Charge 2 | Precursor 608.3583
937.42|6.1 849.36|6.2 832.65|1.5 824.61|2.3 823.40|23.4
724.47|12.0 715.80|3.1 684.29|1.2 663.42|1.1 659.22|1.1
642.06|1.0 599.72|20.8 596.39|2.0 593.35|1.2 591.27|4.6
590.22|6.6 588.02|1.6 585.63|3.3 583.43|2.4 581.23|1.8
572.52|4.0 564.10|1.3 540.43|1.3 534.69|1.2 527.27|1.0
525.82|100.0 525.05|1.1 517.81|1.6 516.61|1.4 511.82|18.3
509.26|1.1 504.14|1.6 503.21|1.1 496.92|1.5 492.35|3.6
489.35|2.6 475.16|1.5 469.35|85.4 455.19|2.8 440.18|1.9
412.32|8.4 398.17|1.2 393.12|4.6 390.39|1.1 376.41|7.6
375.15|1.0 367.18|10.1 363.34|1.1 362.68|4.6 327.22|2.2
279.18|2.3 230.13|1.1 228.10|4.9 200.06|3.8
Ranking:
1. (tmt)-HPFLVNLF, 99%
PTMs: a TMT 6/10/11-plex tag on the N-terminus
Molecular formula: C58[13C]4H91N12[15N]O12
Calculated monoisotopic mass: 1214.7015 Da
Explained intensity: 67%
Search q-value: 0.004
Specificity: one end was not made by the enzyme
Marked peaks: 279.18 is y2 | 367.18 is b1 | 393.12 is y3 | 412.32 is b5 2+ | 469.35 is b6 2+ | 492.35 is y4 | 525.82 is b7 2+ | 583.43 is a3 | 724.47 is b4 | 823.40 is b5 | 849.36 is y7 | 937.42 is b6

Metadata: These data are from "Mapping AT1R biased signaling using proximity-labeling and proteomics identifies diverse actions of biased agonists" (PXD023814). The material is from Homo sapiens. Sample conditions: material: cells (streptavidin-enriched proximity-labeled proteins); genotype: doxycycline-inducible AT1R-APEX overexpression; extract: biotin-streptavidin enrichment; method: TMT multiplexed labeling, Orbitrap. Digestion enzyme: trypsin. Fragmentation method: CID. Low-resolution MS/MS; allow 0.5 m/z on fragment masses.